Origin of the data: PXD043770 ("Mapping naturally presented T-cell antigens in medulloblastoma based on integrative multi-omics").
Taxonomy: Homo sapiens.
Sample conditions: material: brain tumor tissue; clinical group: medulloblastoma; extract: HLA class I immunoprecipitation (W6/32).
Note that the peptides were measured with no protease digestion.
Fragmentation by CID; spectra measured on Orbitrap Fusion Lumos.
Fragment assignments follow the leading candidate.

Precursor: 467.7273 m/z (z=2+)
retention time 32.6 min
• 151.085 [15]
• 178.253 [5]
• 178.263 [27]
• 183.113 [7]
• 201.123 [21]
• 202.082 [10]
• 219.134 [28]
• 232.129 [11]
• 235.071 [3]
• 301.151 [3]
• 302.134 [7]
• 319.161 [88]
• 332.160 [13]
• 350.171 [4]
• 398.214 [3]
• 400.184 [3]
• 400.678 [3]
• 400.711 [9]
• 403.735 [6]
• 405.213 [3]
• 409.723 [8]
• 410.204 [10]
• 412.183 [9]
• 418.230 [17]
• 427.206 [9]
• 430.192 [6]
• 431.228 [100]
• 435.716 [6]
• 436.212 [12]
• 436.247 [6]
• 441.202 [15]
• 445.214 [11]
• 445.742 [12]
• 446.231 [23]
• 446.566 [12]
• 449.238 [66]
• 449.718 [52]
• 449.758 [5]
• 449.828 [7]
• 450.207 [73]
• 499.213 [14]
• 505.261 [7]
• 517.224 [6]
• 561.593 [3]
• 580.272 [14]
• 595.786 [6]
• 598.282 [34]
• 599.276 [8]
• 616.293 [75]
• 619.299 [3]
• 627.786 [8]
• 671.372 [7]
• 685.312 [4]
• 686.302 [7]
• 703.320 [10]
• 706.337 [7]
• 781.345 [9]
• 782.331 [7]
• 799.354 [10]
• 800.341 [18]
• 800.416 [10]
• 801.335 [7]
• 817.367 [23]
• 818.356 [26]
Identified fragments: 201.123 [a2+]; 232.129 [y2+]; 301.151 [y3-H2O+]; 302.134 [y3-NH3+]; 319.161 [y3+]; 412.183 [b4-H2O+]; 418.230 [y4+]; 430.192 [b4+]; 499.213 [b5-H2O+]; 505.261 [y5+]; 517.224 [b5+]; 598.282 [b6-H2O+]; 616.293 [b6+]; 619.299 [y6+]; 685.312 [b7-H2O+]; 686.302 [b7-NH3+]; 703.320 [b7+]; 706.337 [y7+]; 799.354 [b8-H2O+]; 800.341 [b8-NH3+]; 817.367 [b8+]
Candidate: EVSNSVSNV [firm]
Modifications: none; Formula: C37H63N11O17; Matched intensity: 36%; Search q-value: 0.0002; Species: Homo sapiens; Neutral mass: 933.440 Da; Residues whose order the peaks leave open: E1-V2